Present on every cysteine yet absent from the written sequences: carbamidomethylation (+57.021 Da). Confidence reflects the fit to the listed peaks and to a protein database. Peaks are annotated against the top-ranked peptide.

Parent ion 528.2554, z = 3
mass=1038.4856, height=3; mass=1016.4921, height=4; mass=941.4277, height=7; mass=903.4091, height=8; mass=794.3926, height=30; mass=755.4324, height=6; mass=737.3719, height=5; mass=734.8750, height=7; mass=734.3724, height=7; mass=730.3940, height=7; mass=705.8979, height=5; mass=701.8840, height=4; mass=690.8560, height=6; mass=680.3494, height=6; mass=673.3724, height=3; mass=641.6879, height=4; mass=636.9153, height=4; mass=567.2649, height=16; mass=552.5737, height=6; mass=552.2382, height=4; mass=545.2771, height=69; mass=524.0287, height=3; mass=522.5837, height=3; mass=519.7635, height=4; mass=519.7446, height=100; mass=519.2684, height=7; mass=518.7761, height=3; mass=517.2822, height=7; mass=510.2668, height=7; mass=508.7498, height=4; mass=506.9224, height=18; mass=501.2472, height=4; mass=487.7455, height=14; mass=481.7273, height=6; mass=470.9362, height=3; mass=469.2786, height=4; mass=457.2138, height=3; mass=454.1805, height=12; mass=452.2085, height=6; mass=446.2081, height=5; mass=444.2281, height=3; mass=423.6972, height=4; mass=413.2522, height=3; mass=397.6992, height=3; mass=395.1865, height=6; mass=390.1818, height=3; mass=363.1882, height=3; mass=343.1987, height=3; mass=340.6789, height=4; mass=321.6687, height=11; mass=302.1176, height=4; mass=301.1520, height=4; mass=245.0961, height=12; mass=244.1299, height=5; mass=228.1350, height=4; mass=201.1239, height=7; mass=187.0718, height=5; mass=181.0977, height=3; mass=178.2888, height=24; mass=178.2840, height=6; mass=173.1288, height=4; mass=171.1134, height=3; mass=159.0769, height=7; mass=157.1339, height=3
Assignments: 159.0769 (internal DA-CO), 171.1134 (internal GL), 187.0718 (internal DA), 228.1350 (internal GGL), 244.1299 (b2), 245.0961 (internal PM[+15.9949]), 302.1176 (internal PM[+15.9949]G), 321.6687 (b6^2), 340.6789 (y5^2), 390.1818 (y3-CH4SO), 395.1865 (b7^2), 397.6992 (y7^2), 423.6972 (b8^2), 444.2281 (internal GLLC), 446.2081 (b4), 452.2085 (b9^2), 454.1805 (y3), 487.7455 (y9-CH4SO^2), 506.9224 (parent-CH4SO^3), 508.7498 (b10^2), 517.2822 (a5), 519.7446 (y9^2), 522.5837 (parent-NH3^3), 545.2771 (b5), 567.2649 (y4), 673.3724 (y6-CH4SO), 680.3494 (y5), 730.3940 (y7-CH4SO), 737.3719 (y6), 794.3926 (y7), 903.4091 (b9), 941.4277 (y8), 1016.4921 (b10), 1038.4856 (y9)
Top hit: KDAMVPM[+15.9949]GGLLCM[+15.9949]K, secure
Chemical formula: C65H115N17O20S4 | Matched intensity: 72% | Bond coverage: 9 of 13 | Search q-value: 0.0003 | Species: Escherichia coli | Precursor neutral mass: 1581.744 Da | Order not shown by the fragments: K1-D2, A3-M4, C12-K14

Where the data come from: Source organism: Escherichia coli. Recorded for this sample: fraction: peptide SEC fraction 10. Protease used: trypsin. Note that the data were acquired on Orbitrap Fusion Lumos with HCD fragmentation.